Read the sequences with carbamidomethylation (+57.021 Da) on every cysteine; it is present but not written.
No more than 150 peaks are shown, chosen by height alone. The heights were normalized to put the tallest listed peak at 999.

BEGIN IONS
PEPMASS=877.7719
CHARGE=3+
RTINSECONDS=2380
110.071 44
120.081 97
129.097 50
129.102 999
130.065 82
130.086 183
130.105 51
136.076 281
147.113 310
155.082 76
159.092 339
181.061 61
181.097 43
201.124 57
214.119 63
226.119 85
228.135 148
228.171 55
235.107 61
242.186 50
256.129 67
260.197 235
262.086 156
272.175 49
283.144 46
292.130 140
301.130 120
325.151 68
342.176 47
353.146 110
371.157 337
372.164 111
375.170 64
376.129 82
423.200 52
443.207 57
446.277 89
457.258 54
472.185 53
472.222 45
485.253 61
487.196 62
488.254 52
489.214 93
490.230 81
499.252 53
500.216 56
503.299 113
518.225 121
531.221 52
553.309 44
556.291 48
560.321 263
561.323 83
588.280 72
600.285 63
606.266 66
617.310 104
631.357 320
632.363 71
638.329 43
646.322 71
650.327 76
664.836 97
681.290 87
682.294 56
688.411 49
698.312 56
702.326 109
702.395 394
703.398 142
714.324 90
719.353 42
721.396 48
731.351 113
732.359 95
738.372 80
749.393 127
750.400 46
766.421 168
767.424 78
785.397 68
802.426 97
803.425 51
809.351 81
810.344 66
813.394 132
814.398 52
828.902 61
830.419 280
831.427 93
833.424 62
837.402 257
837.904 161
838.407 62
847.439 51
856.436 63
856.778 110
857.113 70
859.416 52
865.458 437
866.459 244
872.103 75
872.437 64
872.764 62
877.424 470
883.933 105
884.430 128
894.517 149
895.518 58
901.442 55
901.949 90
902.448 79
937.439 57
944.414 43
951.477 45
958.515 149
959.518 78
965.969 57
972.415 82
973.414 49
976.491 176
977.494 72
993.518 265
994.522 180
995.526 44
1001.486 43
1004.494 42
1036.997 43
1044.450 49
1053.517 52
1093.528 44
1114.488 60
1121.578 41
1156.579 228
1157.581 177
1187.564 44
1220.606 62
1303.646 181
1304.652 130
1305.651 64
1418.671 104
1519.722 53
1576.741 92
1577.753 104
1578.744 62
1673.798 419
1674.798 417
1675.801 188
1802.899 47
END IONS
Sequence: KNM[+15.9949]NLNVKPGTDFYQYAAGGWLK (0.99)
PTMs: oxidation on M3
Monoisotopic mass: 2630.2951 Da
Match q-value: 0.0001
Residues the ladder does not order: K1-M3, N4-L5
Fragment assignments: {"147.113": "y1", "260.197": "y2", "446.277": "y3", "503.299": "y4", "560.321": "y5", "631.357": "y6", "702.395": "y7", "865.458": "y8", "993.518": "y9", "1156.579": "y10", "1303.646": "y11", "1418.671": "y12", "1519.722": "y13", "1576.741": "y14", "1673.798": "y15", "837.402": "y15²⁺", "901.442": "y16²⁺", "1121.578": "y20²⁺", "617.310": "b5", "731.351": "b6", "830.419": "b7", "958.515": "b8", "664.836": "b12²⁺", "738.372": "b13²⁺", "883.933": "b15²⁺", "1093.528": "b20²⁺", "129.102": "y1-H2O", "130.086": "y1-NH3", "242.186": "y2-H2O", "976.491": "y9-NH3", "226.119": "b2-NH3", "487.196": "b4-NH3", "553.309": "b5-CH4SO", "600.285": "b5-NH3", "714.324": "b6-NH3", "766.421": "b7-CH4SO", "813.394": "b7-NH3", "894.517": "b8-CH4SO", "802.426": "a7", "856.436": "prec-CH4SO³⁺", "872.103": "prec-NH3³⁺", "155.082": "int PG", "214.119": "int NV", "228.135": "int NL", "228.171": "int VK", "235.107": "int YA", "256.129": "int PGT", "262.086": "int NM[+15.9949]", "292.130": "int YQ", "301.130": "int GGW", "342.176": "int NLN", "371.157": "int PGTD", "372.164": "int AGGW", "375.170": "int M[+15.9949]NL", "376.129": "int NM[+15.9949]N", "489.214": "int NM[+15.9949]NL", "518.225": "int PGTDF", "681.290": "int PGTDFY", "120.081": "immonium F", "136.076": "immonium Y", "159.092": "immonium W", "130.105": "y1-H2O isotope", "561.323": "y5 isotope", "632.363": "y6 isotope", "682.294": "int PGTDFY isotope", "703.398": "y7 isotope", "732.359": "b6 isotope", "767.424": "b7-CH4SO isotope", "803.425": "a7 isotope", "814.398": "b7-NH3 isotope", "831.427": "b7 isotope", "837.904": "y15²⁺ isotope", "838.407": "y15²⁺ 2nd isotope", "856.778": "prec-CH4SO³⁺ isotope", "857.113": "prec-CH4SO³⁺ 2nd isotope", "866.459": "y8 isotope", "872.437": "prec-NH3³⁺ isotope", "872.764": "prec-NH3³⁺ 2nd isotope", "884.430": "b15²⁺ isotope", "895.518": "b8-CH4SO isotope", "901.949": "y16²⁺ isotope", "902.448": "y16²⁺ 2nd isotope", "959.518": "b8 isotope", "977.494": "y9-NH3 isotope", "994.522": "y9 isotope", "995.526": "y9 2nd isotope", "1157.581": "y10 isotope", "1304.652": "y11 isotope", "1305.651": "y11 2nd isotope", "1577.753": "y14 isotope", "1578.744": "y14 2nd isotope", "1674.798": "y15 isotope", "1675.801": "y15 2nd isotope"}

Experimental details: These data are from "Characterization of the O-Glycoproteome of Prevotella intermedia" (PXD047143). The sample was prepared from Prevotella intermedia ATCC 25611 = DSM 20706. Conditions of this sample: strain: ATCC 25611. Enzyme used for proteolysis: trypsin. Instrument used: Orbitrap Fusion Lumos.